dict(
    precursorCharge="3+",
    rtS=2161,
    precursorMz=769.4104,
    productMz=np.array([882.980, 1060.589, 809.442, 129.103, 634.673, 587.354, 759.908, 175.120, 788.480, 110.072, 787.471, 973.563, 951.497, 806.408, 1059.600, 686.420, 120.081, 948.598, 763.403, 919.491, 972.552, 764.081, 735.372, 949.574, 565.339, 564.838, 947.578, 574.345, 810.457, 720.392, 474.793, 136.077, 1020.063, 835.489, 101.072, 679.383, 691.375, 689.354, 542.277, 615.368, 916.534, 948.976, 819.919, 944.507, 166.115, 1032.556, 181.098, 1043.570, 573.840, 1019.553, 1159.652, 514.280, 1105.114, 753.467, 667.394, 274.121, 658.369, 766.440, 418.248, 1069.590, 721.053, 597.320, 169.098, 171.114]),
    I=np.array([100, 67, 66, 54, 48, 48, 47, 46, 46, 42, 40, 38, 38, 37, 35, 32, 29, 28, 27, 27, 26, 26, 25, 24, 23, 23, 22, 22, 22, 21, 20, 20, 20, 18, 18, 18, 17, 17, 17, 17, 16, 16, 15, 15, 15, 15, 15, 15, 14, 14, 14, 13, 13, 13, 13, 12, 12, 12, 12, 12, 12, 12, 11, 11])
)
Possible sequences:
#1 FSGLHFVSGLSNVSFGLPERR, 90%
Modified residues: none; Monoisotopic mass: 2305.1967 Da; Explained intensity: 37%; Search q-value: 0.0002; Protein match: 5-methyltetrahydrofolate--homocysteine methyltransferase (SAMN02745219_03408, A0A1M6MDR5); Residues: 188-208; Observed mass: 2305.209 Da
Labelled peaks:
110.072	Imm-H
120.081	Imm-F
166.115	y(2)++
175.120	y(1)
274.121	b(3)-H2O
514.280	b(10)-H2O++
542.277	b(5)
689.354	b(6)
691.375	y(19)+++
720.392	y(20)+++
759.908	y(14)++
763.403	prec-H2O+++
809.442	y(15)++
882.980	y(16)++
944.507	y(8)-NH3
951.497	y(17)++
1043.570	y(9)-NH3
1060.589	y(9)

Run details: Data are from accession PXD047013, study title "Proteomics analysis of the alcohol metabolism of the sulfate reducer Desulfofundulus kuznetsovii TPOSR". Organism: Desulfofundulus sp. TPOSR. The sample: strain: TPOSR (DSM 110707); genome: GCF_011393055.1; material: cells; treatment: lactate (20 mM) as electron donor; time: mid-exponential phase. Proteolytic enzyme: trypsin. Recorded with HCD fragmentation (instrument: Orbitrap Exploris 480).